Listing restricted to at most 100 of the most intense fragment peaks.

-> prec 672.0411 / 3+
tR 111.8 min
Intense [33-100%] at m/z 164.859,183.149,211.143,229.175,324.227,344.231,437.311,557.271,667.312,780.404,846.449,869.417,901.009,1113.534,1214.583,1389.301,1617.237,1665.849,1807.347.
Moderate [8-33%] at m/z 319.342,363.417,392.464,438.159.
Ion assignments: 869.417 y7, 1113.534 y9 +PF, 557.271 y9²⁺, 1214.583 y10 +T, 211.143 b2 +LP, 324.227 b3 +L, 437.311 b4 +I, 667.312 y11-H2O²⁺, 780.404 y13-H2O²⁺, 183.149 a2
Putative peptide: LPLILIHTPFGLDFFDR
Estimated confidence: probable
Next best: none in contention
PTMs: none | Chemical formula: C99H148N22O23 | Monoisotopic mass: 2013.1088 Da | Mass error: -3.6 ppm | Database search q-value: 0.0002

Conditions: Material from Nitrososphaera viennensis EN76 was analysed. Conditions of this sample: strain: EN76; material: membrane protein complex (ammonia monooxygenase band); treatment: DSSO cross-linking; medium: freshwater medium with ammonium chloride and pyruvate, continuous culture; extract: DDM membrane extract, BN-PAGE band 7. Proteins were subjected to digestion with trypsin. Setup: Q Exactive HF, HCD.